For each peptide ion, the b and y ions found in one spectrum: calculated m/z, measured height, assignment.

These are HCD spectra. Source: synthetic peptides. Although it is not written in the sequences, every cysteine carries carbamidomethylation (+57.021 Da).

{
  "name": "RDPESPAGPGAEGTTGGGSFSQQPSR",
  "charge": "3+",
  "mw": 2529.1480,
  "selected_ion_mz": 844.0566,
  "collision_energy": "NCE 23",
  "peaks": [[175.119,6,"y1"],[262.151,2,"y2"],[359.204,100,"y3"],[425.214,4,"y7^2"],[487.262,28,"y4"],[497.241,3,"y9^2"],[518.246,8,"b11^2"],[525.752,4,"y10^2"],[554.263,13,"y11^2"],[582.768,31,"b12^2"],[604.786,27,"y12^2"],[611.278,19,"b13^2"],[615.321,16,"y5"],[655.310,9,"y13^2"],[661.802,34,"b14^2"],[683.821,11,"y14^2"],[702.353,42,"y6"],[712.326,27,"b15^2"],[740.837,20,"b16^2"],[748.342,3,"y15^2"],[769.348,24,"b17^2"],[797.858,14,"b18^2"],[841.374,18,"b19^2"],[849.421,30,"y7"],[914.908,12,"b20^2"],[936.453,19,"y8"],[958.424,8,"b21^2"],[973.454,3,"y21^2"],[993.475,25,"y9"],[1022.454,10,"b22^2"],[1035.485,7,"b11"],[1050.496,36,"y10"],[1086.483,37,"b23^2"],[1107.518,66,"y11"],[1164.528,20,"b12"],[1208.565,31,"y12"],[1221.549,8,"b13"],[1309.613,9,"y13"],[1322.597,12,"b14"],[1366.635,21,"y14"],[1423.645,7,"b15"],[1480.666,5,"b16"]]
}

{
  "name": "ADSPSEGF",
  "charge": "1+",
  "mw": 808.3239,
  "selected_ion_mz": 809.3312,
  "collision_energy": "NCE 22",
  "peaks": [[274.103,5,"b3"],[352.150,4,"y3"],[371.156,6,"b4"],[458.188,10,"b5"],[536.235,100,"y5"],[587.231,50,"b6"],[623.267,35,"y6"],[644.252,23,"b7"]]
}

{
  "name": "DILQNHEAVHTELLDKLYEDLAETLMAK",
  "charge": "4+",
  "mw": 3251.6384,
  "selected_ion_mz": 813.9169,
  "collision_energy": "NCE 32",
  "peaks": [[147.113,41,"y1"],[218.150,50,"y2"],[229.118,100,"b2"],[342.202,34,"b3"],[349.190,34,"y3"],[461.225,5,"b8^2"],[462.274,16,"y4"],[470.261,9,"b4"],[563.322,28,"y5"],[579.289,37,"b10^2"],[584.304,7,"b5"],[629.812,16,"b11^2"],[657.350,13,"b17^3"],[692.365,42,"y6"],[694.334,40,"b12^2"],[721.363,8,"b6"],[745.052,11,"y19^3"],[750.876,32,"b13^2"],[754.718,11,"b19^3"],[762.903,14,"y13^2"],[763.402,86,"y7"],[793.061,26,"b20^3"],[807.418,22,"b14^2"],[820.416,17,"y14^2"],[830.755,19,"b21^3"],[850.405,12,"b7"],[854.434,18,"b22^3"],[864.931,34,"b15^2"],[876.486,35,"y8"],[876.958,9,"y15^2"],[890.455,10,"y23^3"],[921.442,17,"b8"],[928.469,19,"y24^3"],[928.979,7,"b16^2"],[933.500,17,"y16^2"],[985.521,15,"b17^2"],[991.513,51,"y9"],[998.021,12,"y17^2"],[1008.850,14,"y26^3"],[1020.511,32,"b9"],[1048.545,22,"y18^2"],[1120.555,35,"y10"],[1283.619,37,"y11"]]
}

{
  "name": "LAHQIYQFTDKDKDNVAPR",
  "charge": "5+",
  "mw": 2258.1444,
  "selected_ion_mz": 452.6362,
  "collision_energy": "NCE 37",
  "peaks": [[175.119,55,"y1"],[185.128,2,"b2"],[225.627,2,"b4^2"],[272.172,83,"y2"],[322.187,28,"b3"],[343.209,100,"y3"],[400.225,7,"y7^2"],[420.218,2,"y11^3"],[442.277,38,"y4"],[450.246,70,"b4"],[457.738,7,"y8^2"],[469.241,7,"y12^3"],[521.786,33,"y9^2"],[556.320,59,"y5"],[563.330,17,"b5"],[579.299,21,"y10^2"],[609.301,2,"b10^2"],[629.823,27,"y11^2"],[671.347,48,"y6"],[673.349,5,"b11^2"],[703.357,24,"y12^2"],[726.393,4,"b6"],[767.386,4,"y13^2"],[799.442,34,"y7"],[848.918,3,"y14^2"],[914.469,39,"y8"],[1042.564,7,"y9"],[1157.591,5,"y10"],[1258.639,4,"y11"],[1405.707,2,"y12"]]
}

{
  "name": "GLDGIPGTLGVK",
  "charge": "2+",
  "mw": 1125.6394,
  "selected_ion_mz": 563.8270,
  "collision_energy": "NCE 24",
  "peaks": [[147.113,1,"y1"],[171.113,8,"b2"],[246.181,1,"y2"],[286.140,7,"b3"],[303.203,1,"y3"],[336.208,3,"y7^2"],[343.161,17,"b4"],[392.750,1,"y8^2"],[416.287,1,"y4"],[456.245,19,"b5"],[478.774,1,"y10^2"],[517.334,1,"y5"],[553.298,1,"b6"],[574.356,1,"y6"],[610.320,1,"b7"],[671.409,100,"y7"],[711.367,1,"b8"],[784.493,2,"y8"],[824.451,1,"b9"],[841.514,5,"y9"],[956.541,10,"y10"],[980.541,1,"b11"]]
}

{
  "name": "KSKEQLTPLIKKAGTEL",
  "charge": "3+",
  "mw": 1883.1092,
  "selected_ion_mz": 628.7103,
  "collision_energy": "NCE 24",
  "peaks": [[132.102,11,"y1"],[216.134,8,"b2"],[261.145,3,"y2"],[344.229,5,"b3"],[357.711,4,"b6^2"],[373.724,5,"y7^2"],[408.235,34,"b7^2"],[430.266,8,"y8^2"],[456.761,12,"b8^2"],[490.251,2,"y5"],[513.303,23,"b9^2"],[535.334,100,"y10^2"],[569.845,13,"b10^2"],[585.858,13,"y11^2"],[601.330,5,"b5"],[618.346,19,"y6"],[633.893,6,"b11^2"],[642.400,4,"y12^2"],[697.940,7,"b12^2"],[706.430,7,"y13^2"],[714.414,8,"b6"],[733.459,5,"b13^2"],[746.441,32,"y7"],[761.969,2,"b14^2"],[770.951,18,"y14^2"],[812.493,8,"b15^2"],[815.462,40,"b7"],[834.998,15,"y15^2"],[859.525,23,"y8"],[877.015,12,"b16^2"],[878.514,49,"y16^2"],[972.609,7,"y9"],[1025.599,8,"b9"],[1069.662,45,"y10"],[1138.683,4,"b10"],[1170.709,3,"y11"]]
}

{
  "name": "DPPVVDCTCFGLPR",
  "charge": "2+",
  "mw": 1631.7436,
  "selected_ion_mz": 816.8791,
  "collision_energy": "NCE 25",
  "peaks": [[175.119,6,"y1"],[213.087,42,"b2"],[272.172,48,"y2"],[310.140,40,"b3"],[385.256,7,"y3"],[409.208,53,"b4"],[442.277,17,"y4"],[505.731,1,"y8^2"],[508.277,44,"b5"],[589.346,9,"y5"],[612.779,2,"y10^2"],[623.304,10,"b6"],[662.313,1,"y11^2"],[710.839,100,"y12^2"],[749.376,11,"y6"],[759.366,73,"y13^2"],[783.334,5,"b7"],[850.424,14,"y7"],[884.382,4,"b8"],[1010.455,26,"y8"],[1044.412,2,"b9"],[1125.482,74,"y9"],[1191.481,4,"b10"],[1224.550,74,"y10"],[1248.502,4,"b11"],[1323.618,16,"y11"],[1361.586,11,"b12"],[1420.671,65,"y12"]]
}

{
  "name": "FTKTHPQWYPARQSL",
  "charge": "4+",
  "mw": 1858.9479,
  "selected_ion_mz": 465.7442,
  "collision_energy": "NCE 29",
  "peaks": [[110.071,8,"H immonium"],[132.102,59,"y1"],[219.134,10,"y2"],[249.123,14,"b2"],[308.166,5,"b5^2"],[336.195,33,"y6^2"],[420.722,32,"b7^2"],[495.253,5,"y12^3"],[503.294,45,"y4"],[505.261,18,"b12^3"],[513.761,44,"b8^2"],[547.948,25,"b13^3"],[571.634,11,"y14^3"],[574.331,48,"y5"],[576.958,49,"b14^3"],[595.293,45,"b9^2"],[615.325,35,"b5"],[671.383,100,"y6"],[840.436,11,"b7"],[1026.516,5,"b8"]]
}

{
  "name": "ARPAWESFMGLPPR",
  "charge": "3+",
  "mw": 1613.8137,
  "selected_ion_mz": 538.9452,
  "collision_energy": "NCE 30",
  "peaks": [[175.119,11,"y1"],[185.116,1,"y3^2"],[272.172,2,"y2"],[369.224,19,"y3"],[399.698,1,"b7^2"],[473.233,1,"b8^2"],[482.309,3,"y4"],[539.330,100,"y5"],[582.315,2,"b5"],[670.370,14,"y6"],[711.357,6,"b6"],[798.389,8,"b7"],[817.439,5,"y7"],[904.471,2,"y8"],[945.458,13,"b8"],[1133.520,6,"b10"]]
}

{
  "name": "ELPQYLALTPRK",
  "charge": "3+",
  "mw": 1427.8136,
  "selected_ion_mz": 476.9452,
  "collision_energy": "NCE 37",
  "peaks": [[147.113,4,"y1"],[200.637,9,"y3^2"],[243.134,12,"b2"],[251.161,9,"y4^2"],[303.214,4,"y2"],[343.221,6,"y6^2"],[399.763,4,"y7^2"],[400.267,97,"y3"],[481.295,5,"y8^2"],[501.314,82,"y4"],[593.851,13,"y10^2"],[614.398,63,"y5"],[631.309,4,"b5"],[685.436,100,"y6"],[798.520,68,"y7"],[961.583,99,"y8"],[1089.641,19,"y9"]]
}